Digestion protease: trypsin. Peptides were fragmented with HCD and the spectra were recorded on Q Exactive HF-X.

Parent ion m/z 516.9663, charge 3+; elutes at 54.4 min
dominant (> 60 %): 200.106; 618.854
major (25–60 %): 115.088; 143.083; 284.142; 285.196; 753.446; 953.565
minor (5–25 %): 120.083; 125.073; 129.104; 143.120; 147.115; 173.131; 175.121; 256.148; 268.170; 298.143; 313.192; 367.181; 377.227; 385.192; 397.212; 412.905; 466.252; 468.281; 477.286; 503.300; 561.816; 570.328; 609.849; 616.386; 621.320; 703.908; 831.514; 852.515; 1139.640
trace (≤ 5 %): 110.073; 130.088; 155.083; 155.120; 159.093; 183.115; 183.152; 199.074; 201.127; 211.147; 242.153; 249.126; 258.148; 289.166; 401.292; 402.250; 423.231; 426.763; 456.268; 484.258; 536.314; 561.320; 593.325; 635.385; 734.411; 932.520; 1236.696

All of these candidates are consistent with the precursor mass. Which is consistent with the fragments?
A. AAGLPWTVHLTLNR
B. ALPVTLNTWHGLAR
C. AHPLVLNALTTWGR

A, that is, AAGLPWTVHLTLNR. The number of matched b and y ions is 19 for A, 1 for B and 1 for C.

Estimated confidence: firm, 99%
Peak assignments:
* 618.854 = y10^2
* 200.106 = b3
* 753.446 = y6
* 115.088 = a2
* 953.565 = y8
* 143.083 = b2
* 285.196 = a4
* 284.142 = int(PW)
* 616.386 = y5
* 256.148 = int(PW-CO)
* 503.300 = y4
* 852.515 = y7
* 570.328 = y9^2
* 385.192 = int(PWT)
* 609.849 = y10-H2O^2
* 173.131 = int(TV-CO)
* 377.227 = y6^2
* 477.286 = y8^2
* 125.073 = b2-H2O
* 175.121 = y1
* 367.181 = int(PWT-H2O)
* 1139.640 = y9
* 313.192 = b4
* 468.281 = y8-H2O^2
* 621.320 = int(PWTVH)
* 703.908 = y12^2
* 268.170 = int(GLP)
* 561.816 = y9-NH3^2
* 1236.696 = y10
* 211.147 = int(LP)
* 402.250 = y3
* 484.258 = int(PWTV)
* 183.115 = int(TV-H2O)
* 159.093 = imm(W)
* 289.166 = y2
* 110.073 = imm(H)
* 242.153 = int(AGL)
* 183.152 = int(LP-CO)
* 201.127 = int(TV)
* 426.763 = y7^2
* 734.411 = int(PWTVHL)
* 561.320 = y9-H2O^2